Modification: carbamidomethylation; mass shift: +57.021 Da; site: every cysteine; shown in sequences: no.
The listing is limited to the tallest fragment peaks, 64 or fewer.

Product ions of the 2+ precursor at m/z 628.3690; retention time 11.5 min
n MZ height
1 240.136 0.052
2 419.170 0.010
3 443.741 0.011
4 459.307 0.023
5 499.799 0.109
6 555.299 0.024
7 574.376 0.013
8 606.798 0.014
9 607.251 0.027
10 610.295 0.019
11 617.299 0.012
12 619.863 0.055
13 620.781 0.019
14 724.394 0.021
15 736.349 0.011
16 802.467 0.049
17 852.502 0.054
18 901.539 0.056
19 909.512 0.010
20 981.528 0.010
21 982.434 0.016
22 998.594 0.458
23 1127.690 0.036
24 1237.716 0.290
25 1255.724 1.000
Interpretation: EKPVDLDAIKK (very likely, 90%)
Modifications: none
Elemental formula: C56H98N14O18
Calculated mass: 1254.7184 Da
Precursor mass error: +4.1 ppm
Share of listed intensity explained: 72%
Bonds covered: 4 of 10
Ion assignments: y7 = 802.467; y8 = 901.539; y9 = 998.594; y9^2 = 499.799; b9 = 981.528; b2-H2O = 240.136; p = 1255.724

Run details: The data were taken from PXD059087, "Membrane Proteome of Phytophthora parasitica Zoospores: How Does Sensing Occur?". The sample originates from Phytophthora nicotianae. Experimental condition: material: zoospore flagella membrane fraction; time: zoospore stage; medium: V8 liquid medium, then 2% water agar for 7 days, zoospores released in water; extract: membrane-enriched (Mem-PER), SDS-PAGE gel band in-gel tryptic digest. The digesting enzyme was trypsin. Source instrument: timsTOF Pro.